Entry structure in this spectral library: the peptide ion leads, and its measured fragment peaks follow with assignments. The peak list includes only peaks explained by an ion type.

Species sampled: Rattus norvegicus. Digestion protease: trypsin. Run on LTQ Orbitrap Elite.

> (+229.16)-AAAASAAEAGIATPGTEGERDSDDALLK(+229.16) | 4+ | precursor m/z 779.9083
<peak mz="230.170" i="100"/> = whole tag
<peak mz="376.276" i="68"/> = y1
<peak mz="489.360" i="17"/> = y2
<peak mz="514.318" i="11"/> = b4
<peak mz="583.339" i="12"/> = b5-H2O
<peak mz="601.349" i="21"/> = b5
<peak mz="602.444" i="11"/> = y3
<peak mz="672.387" i="38"/> = b6
<peak mz="673.480" i="8"/> = y4
<peak mz="724.379" i="12"/> = y11 2+
<peak mz="743.425" i="25"/> = b7
<peak mz="867.934" i="9"/> = y14 2+
<peak mz="872.469" i="21"/> = b8
<peak mz="916.468" i="61"/> = y15 2+
<peak mz="943.500" i="11"/> = b9
<peak mz="966.991" i="26"/> = y16 2+
<peak mz="993.496" i="8"/> = y17-H2O 2+
<peak mz="1000.524" i="31"/> = b10
<peak mz="1002.506" i="44"/> = y17 2+
<peak mz="1050.536" i="8"/> = y18-NH3 2+
<peak mz="1087.559" i="18"/> = y19 2+
<peak mz="1123.078" i="9"/> = y20 2+
Probability correct: 99%

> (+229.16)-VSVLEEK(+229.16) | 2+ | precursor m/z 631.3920
<peak mz="230.170" i="100"/> = whole tag
<peak mz="301.244" i="22"/> = a1
<peak mz="329.239" i="44"/> = b1
<peak mz="376.276" i="25"/> = y1
<peak mz="416.270" i="9"/> = b2
<peak mz="487.345" i="3"/> = a3
<peak mz="505.316" i="8"/> = y2
<peak mz="515.339" i="9"/> = b3
<peak mz="628.424" i="4"/> = b4
<peak mz="634.361" i="9"/> = y3
<peak mz="747.449" i="8"/> = y4
<peak mz="757.467" i="6"/> = b5
<peak mz="846.516" i="4"/> = y5
<peak mz="886.512" i="5"/> = b6
<peak mz="933.546" i="13"/> = y6
Probability correct: 99%